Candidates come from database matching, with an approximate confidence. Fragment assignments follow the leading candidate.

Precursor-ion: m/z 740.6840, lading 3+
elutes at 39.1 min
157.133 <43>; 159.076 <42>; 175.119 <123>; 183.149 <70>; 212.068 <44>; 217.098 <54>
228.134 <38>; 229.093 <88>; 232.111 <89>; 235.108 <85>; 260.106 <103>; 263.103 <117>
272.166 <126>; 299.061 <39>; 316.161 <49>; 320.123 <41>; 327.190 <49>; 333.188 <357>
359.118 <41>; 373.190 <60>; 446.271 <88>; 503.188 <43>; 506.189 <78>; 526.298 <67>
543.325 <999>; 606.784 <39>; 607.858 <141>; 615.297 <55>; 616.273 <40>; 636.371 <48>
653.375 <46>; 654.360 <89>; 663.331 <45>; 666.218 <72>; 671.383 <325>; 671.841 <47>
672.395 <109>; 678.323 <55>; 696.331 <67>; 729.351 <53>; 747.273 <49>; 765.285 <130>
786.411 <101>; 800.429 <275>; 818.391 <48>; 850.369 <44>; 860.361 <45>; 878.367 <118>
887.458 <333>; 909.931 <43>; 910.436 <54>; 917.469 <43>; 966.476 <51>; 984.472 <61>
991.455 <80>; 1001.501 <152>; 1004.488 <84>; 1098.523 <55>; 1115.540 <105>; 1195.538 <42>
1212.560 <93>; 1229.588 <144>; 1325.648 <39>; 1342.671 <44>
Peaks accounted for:
175.119: y(1) +R
333.188: y(3) +GT
446.271: y(4) +I
543.325: y(5) +P
272.166: y(5)^2
671.383: y(6) +Q
800.429: y(7) +E
887.458: y(8) +S
1001.501: y(9) +N
1115.540: y(10) +N
1229.588: y(11) +N
615.297: y(11)^2
1342.671: y(12) +L
671.841: y(12)^2
263.103: b(2) +FD
320.123: b(3) +G
506.189: b(5) +N(+0.98)A
666.218: b(6) +C(+57.02)
765.285: b(7) +V
878.367: b(8) +I
991.455: b(9) +L
316.161: y(3)-NH3
526.298: y(5)-NH3
653.375: y(6)-H2O
654.360: y(6)-NH3
327.190: y(6)-H2O^2
984.472: y(9)-NH3
1098.523: y(10)-NH3
1212.560: y(11)-NH3
606.784: y(11)-NH3^2
1325.648: y(12)-NH3
663.331: y(12)-NH3^2
747.273: b(7)-H2O
860.361: b(8)-H2O
235.108: a(2)
159.076: GT internal
228.134: LN internal
229.093: NN internal
232.111: C(+57.02)V-CO internal
260.106: C(+57.02)V internal
359.118: DGN(+0.98)A internal
373.190: C(+57.02)VI internal
Peptide call: FDGN(+0.98)AC(+57.02)VILNNNSEQPIGTR, probability 50% or FDGN(+0.98)AC(+57.02)VLLNNNSEQPIGTR, probability 50%
These differ only by I and L, which have the same mass.

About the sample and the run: The protease here was trypsin. The fragments were produced by HCD.